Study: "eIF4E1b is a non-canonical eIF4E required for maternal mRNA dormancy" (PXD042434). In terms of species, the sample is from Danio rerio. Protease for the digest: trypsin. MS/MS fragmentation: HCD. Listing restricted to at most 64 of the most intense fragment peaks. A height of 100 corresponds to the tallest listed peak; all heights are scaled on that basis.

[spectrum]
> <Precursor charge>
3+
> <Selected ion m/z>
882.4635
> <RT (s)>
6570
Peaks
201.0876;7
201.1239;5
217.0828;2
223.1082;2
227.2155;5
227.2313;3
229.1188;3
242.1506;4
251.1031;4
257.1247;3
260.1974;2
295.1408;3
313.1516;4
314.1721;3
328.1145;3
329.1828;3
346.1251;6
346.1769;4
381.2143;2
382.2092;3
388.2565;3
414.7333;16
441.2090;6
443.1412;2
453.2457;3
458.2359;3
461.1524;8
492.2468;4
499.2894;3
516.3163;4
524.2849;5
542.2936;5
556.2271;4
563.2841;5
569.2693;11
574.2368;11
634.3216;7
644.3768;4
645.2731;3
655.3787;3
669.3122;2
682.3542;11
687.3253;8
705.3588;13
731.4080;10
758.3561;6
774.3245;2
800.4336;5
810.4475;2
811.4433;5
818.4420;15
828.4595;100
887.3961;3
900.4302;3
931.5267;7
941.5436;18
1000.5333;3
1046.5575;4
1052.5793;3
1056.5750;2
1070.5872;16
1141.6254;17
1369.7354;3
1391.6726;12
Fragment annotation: 260.1974 y2 +IK; 388.2565 y3 +Q; 516.3163 y4 +Q; 644.3768 y5 +Q; 731.4080 y6 +S; 828.4595 y7 +P; 414.7333 y7 2+; 941.5436 y8 +L; 1070.5872 y9 +E; 1141.6254 y10 +A; 1369.7354 y12 +DI; 251.1031 b2 +YS; 492.2468 b4 +LQ; 563.2841 b5 +A; 634.3216 b6 +A; 705.3588 b7 +A; 818.4420 b8 +I; 931.5267 b9 +L; 1046.5575 b10 +D; 1391.6726 b13 +TED; 499.2894 y4-NH3; 810.4475 y7-H2O; 1052.5793 y9-H2O; 346.1769 b3-H2O; 800.4336 b8-H2O; 223.1082 a2; 201.0876 int. AE; 201.1239 int. SL; 217.0828 int. DT; 229.1188 int. LD; 242.1506 int. LQ; 257.1247 int. QQ; 295.1408 int. PSQ-H2O; 313.1516 int. PSQ; 314.1721 int. IAE; 328.1145 int. DTE-H2O; 329.1828 int. SLQ; 346.1251 int. DTE; 441.2090 int. PSQQ; 461.1524 int. DTED; 569.2693 int. PSQQQ; 682.3542 int. PSQQQI
Ranking:
1) YSLQAAAILDTEDIAELPSQQQIK (prob. 99%)
Modified residues: none
Chemical formula: C116H189N29O41
Monoisotopic mass: 2644.3596 Da
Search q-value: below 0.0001
Residues the ladder does not order: Y1-S2, L3-Q4, T11-E12, I23-K24